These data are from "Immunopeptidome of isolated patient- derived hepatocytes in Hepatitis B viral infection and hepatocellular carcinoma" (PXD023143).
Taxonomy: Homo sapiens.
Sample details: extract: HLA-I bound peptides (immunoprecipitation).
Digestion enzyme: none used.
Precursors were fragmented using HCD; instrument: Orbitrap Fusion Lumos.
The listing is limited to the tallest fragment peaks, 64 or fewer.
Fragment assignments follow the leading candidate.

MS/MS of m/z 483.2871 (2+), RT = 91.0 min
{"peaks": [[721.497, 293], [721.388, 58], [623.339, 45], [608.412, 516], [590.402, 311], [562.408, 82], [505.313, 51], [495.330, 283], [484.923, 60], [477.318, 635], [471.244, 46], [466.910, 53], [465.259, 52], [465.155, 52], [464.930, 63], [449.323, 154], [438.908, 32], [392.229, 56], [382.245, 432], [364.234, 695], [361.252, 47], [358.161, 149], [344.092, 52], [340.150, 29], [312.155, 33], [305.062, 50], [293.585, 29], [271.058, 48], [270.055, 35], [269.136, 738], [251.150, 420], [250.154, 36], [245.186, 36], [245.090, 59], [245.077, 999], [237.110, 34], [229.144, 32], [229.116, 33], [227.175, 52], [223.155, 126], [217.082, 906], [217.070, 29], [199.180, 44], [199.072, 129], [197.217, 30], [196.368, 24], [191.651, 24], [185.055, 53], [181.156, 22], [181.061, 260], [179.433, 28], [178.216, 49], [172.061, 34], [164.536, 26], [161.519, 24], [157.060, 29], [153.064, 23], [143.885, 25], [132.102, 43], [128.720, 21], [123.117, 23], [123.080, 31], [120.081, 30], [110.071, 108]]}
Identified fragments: imm. H (110.071) | y1 (132.102) | a2 (217.082) | internal LH-CO (223.155) | y2-H2O (227.175) | b2 (245.077) | y2 (245.186) | internal LH (251.150) | b3-H2O (340.150) | b3 (358.161) | y6^2 (361.252) | y3-H2O (364.234) | y3 (382.245) | b4 (471.244) | y4-H2O (477.318) | y4 (495.330) | y5 (608.412) | b6 (721.388) | y6 (721.497)
Matches:
* DEILLHIL - 99%
Mods: none
Chemical formula: C45H76N10O13
Precursor error: +0.3 ppm
Intensity explained: 65%
Cleavages seen: 6 of 7
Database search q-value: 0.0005
Protein: F-box/LRR-repeat protein 18 (FBXL18, Q96ME1)
Neutral mass: 964.560 Da
Stretches of unproven order: D1-E2